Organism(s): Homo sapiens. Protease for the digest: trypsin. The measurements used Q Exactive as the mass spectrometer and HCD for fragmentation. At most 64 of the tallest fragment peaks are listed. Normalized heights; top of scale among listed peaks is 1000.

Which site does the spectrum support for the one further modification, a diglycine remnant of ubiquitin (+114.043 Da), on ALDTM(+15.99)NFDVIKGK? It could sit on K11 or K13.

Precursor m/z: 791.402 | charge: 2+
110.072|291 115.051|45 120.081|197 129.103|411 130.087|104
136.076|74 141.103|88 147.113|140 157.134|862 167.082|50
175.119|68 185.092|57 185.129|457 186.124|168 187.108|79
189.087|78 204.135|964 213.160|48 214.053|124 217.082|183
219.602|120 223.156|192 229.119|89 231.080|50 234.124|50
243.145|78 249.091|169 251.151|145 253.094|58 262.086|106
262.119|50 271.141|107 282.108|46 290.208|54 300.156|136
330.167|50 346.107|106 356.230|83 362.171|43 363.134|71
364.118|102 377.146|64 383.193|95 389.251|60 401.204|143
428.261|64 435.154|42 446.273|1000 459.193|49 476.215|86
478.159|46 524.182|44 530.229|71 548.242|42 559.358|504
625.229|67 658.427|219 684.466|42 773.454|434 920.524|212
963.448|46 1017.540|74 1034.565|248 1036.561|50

Result: site K11, ALDTM(+15.99)NFDVIK(+114.04)GK. A fit to y1 at 147.113 and y2 at 204.135 is obtained with K11 and not with K13.

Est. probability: 99%
Fragment matches: imm. F (120.081) | y1-H2O (129.103) | y1-NH3 (130.087) | y1 (147.113) | a2 (157.134) | b2 (185.129) | y2-H2O (186.124) | y2-NH3 (187.108) | int(DT-CO) (189.087) | y2 (204.135) | int(VI) (213.160) | int(DT) (217.082) | int(LD) (229.119) | int(TM(+15.99)-H2O) (231.080) | int(NF-CO) (234.124) | int(TM(+15.99)) (249.091) | int(M(+15.99)N) (262.086) | int(NF) (262.119) | b3 (300.156) | int(LDT) (330.167) | int(DTM(+15.99)-H2O) (346.107) | int(IK(+114.04)) (356.230) | int(FDV) (362.171) | int(TM(+15.99)N) (363.134) | int(DTM(+15.99)) (364.118) | int(NFD) (377.146) | b4-H2O (383.193) | b4 (401.204) | y3-H2O (428.261) | y3 (446.273) | int(NFDV) (476.215) | int(DTM(+15.99)N) (478.159) | int(M(+15.99)NFD) (524.182) | b5-H2O (530.229) | b5 (548.242) | y4 (559.358) | y5 (658.427) | y6 (773.454) | y7 (920.524) | y8-NH3 (1017.540) | y8 (1034.565)